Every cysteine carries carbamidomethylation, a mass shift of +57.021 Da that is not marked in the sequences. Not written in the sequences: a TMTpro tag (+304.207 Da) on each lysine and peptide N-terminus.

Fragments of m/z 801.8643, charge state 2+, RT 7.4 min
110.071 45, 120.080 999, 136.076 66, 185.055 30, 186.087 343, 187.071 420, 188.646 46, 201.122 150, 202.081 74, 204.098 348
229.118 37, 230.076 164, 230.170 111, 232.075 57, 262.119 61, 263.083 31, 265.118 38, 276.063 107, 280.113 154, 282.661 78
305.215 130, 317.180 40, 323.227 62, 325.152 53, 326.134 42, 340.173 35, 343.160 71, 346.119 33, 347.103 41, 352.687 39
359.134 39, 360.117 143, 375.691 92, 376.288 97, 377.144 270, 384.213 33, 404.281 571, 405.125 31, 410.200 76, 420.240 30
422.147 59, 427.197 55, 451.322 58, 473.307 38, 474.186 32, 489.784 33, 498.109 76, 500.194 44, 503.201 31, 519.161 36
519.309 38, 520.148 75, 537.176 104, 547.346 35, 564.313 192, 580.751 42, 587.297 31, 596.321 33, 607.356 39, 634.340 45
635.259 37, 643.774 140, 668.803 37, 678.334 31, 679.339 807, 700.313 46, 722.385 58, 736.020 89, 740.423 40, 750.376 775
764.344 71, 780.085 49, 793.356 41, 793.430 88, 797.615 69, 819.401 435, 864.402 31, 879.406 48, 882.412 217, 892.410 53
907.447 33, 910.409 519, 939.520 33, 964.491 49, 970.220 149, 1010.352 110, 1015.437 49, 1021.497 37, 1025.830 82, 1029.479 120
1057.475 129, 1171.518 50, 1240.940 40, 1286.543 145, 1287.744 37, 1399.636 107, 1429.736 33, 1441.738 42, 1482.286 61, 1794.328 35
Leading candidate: VCDACFNDLQG, almost certain
Formula: C60[13C]7H104N16[15N]2O23S2 | Intensity explained: 64% | Bond coverage: 9 of 10 | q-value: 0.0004 | Order not shown by the fragments: Q10-G11
Peak labels: 204.098 [y2], 317.180 [y3], 404.281 [b1], 564.313 [b2], 679.339 [b3], 750.376 [b4], 910.409 [b5], 1057.475 [b6], 1171.518 [b7], 1286.543 [b8], 1399.636 [b9], 186.087 [y2-H2O], 187.071 [y2-NH3], 376.288 [a1], 722.385 [a4], 882.412 [a5], 1029.479 [a6], 793.356 [prec-NH3++], 201.122 [int. DL-CO], 202.081 [int. ND-CO], 229.118 [int. DL], 230.076 [int. ND], 232.075 [int. AC], 262.119 [int. FN], 276.063 [int. CD], 343.160 [int. NDL], 347.103 [int. CDA], 377.144 [int. FND], 422.147 [int. CFN], 537.176 [int. CFND], 120.080 [immonium F], 305.215 [whole tag]

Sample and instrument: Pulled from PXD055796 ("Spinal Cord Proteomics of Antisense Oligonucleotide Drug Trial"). Species of origin: Homo sapiens. Recorded for this sample: run type: fraction series; material: spinal cord tissue; extract: high-pH reversed-phase peptide fraction; fraction: 49. Peptides were produced with trypsin as the protease. Run on Orbitrap Astral, fragmented with HCD.